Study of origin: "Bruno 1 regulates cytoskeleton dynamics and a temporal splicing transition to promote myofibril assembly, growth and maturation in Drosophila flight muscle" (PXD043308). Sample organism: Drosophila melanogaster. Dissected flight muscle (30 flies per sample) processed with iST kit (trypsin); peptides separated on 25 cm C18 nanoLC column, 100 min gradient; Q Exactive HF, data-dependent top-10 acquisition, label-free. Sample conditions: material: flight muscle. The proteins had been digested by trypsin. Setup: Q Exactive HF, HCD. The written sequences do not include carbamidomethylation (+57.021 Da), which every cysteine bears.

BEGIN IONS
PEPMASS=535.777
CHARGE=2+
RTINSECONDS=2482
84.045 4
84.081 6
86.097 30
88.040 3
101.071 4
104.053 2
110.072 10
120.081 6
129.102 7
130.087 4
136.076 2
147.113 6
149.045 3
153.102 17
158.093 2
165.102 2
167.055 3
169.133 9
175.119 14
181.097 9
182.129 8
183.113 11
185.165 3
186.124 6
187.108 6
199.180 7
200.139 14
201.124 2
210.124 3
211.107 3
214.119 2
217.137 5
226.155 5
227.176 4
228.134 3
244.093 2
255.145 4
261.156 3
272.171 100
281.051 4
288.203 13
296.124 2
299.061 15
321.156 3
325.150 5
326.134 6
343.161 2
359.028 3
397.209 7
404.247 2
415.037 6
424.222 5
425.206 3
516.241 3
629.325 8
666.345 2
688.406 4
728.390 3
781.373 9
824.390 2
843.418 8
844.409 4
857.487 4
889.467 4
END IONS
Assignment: QVDVLEDPR
Reliability: 99%
Mods: none
Chemical formula: C45H75N13O17
Calculated monoisotopic mass: 1069.5404 Da
Intensity explained: 52%
Backbone bonds with an ion: 6 of 8
Order not fixed by the main ion series: Q1-V2, E6-D7
Peaks accounted for: [(175.119, "y1 +R"), (272.171, "y2 +P"), (516.241, "y4 +ED"), (629.325, "y5 +L"), (728.390, "y6 +V"), (843.418, "y7 +D"), (228.134, "b2 +QV"), (343.161, "b3 +D"), (158.093, "y1-NH3"), (255.145, "y2-NH3"), (210.124, "b2-H2O"), (211.107, "b2-NH3"), (325.150, "b3-H2O"), (326.134, "b3-NH3"), (424.222, "b4-H2O"), (425.206, "b4-NH3"), (666.345, "b6-H2O"), (781.373, "b7-H2O"), (101.071, "a1"), (200.139, "a2"), (84.045, "imm. E-H2O"), (86.097, "imm. L/I"), (88.040, "imm. D")]